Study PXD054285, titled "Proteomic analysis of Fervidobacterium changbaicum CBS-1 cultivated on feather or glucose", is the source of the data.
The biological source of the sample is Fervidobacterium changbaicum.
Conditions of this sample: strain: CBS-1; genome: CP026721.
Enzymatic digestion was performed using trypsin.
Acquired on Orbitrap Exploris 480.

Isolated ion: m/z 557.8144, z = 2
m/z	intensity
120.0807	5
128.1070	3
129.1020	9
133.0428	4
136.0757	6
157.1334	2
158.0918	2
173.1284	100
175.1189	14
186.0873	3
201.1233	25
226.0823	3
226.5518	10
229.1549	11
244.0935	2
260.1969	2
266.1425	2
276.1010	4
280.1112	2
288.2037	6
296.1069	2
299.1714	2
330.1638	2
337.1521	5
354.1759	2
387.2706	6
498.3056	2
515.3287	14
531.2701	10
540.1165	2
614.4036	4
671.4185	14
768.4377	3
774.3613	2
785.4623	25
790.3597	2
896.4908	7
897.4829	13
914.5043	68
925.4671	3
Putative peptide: TVENGVQVIR 0.99
Modified residues: none
Elemental formula: C47H83N15O16
Calculated monoisotopic mass: 1113.6142 Da
Protein: Oxaloacetate decarboxylase (CBS1_07775, A0ABX5QV01)
Species: Fervidobacterium changbaicum
Neutral mass: 1113.614 Da
Residues whose order the peaks leave open: T1-V2
Interpreted peaks:
- 158.0918: y1-NH3
- 173.1284: a2
- 175.1189: y1
- 201.1233: b2
- 226.0823: int(EN-H2O)
- 244.0935: int(EN)
- 288.2037: y2
- 330.1638: b3
- 387.2706: y3
- 498.3056: y4-NH3
- 515.3287: y4
- 614.4036: y5
- 671.4185: y6
- 768.4377: y7-NH3
- 785.4623: y7
- 896.4908: y8-H2O
- 897.4829: y8-NH3
- 914.5043: y8